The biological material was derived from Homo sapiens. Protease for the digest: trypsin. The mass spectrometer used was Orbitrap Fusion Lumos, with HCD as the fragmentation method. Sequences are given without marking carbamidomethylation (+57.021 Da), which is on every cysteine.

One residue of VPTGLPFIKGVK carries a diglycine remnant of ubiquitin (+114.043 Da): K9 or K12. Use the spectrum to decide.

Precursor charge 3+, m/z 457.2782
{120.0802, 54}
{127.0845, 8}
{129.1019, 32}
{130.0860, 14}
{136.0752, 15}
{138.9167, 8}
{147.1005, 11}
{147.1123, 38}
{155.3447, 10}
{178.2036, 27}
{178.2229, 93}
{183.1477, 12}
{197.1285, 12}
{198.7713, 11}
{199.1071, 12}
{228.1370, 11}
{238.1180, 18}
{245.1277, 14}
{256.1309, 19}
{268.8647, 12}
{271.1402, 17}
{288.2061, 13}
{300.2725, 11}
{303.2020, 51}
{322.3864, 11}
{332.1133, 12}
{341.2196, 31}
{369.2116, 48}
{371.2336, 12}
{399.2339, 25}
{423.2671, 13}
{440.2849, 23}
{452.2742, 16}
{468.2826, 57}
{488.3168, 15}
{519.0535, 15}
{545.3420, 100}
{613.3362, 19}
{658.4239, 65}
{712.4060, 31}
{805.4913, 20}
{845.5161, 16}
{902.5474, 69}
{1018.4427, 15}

There is a fit between y1 at 147.1123 and y3 at 303.2020 and K9, and none between y1 at 147.1123 and y3 at 303.2020 and K12. The position is K9, as in VPTGLPFIK(+114.04)GVK.

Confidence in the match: confident
Peaks accounted for:
y4 545.34
y7 902.55
y5 658.42
b5 468.28
immonium F 120.08
y3 303.20
PTGL internal 369.21
y1 147.11
y1-H2O 129.10
b7 712.41
K(+114.04)GV internal 399.23
a5 440.28
y6 805.49
PTG internal 256.13
PTGLPF internal 613.34
PTG-H2O internal 238.12
y1-NH3 130.09
PF internal 245.13
b2 197.13
PT internal 199.11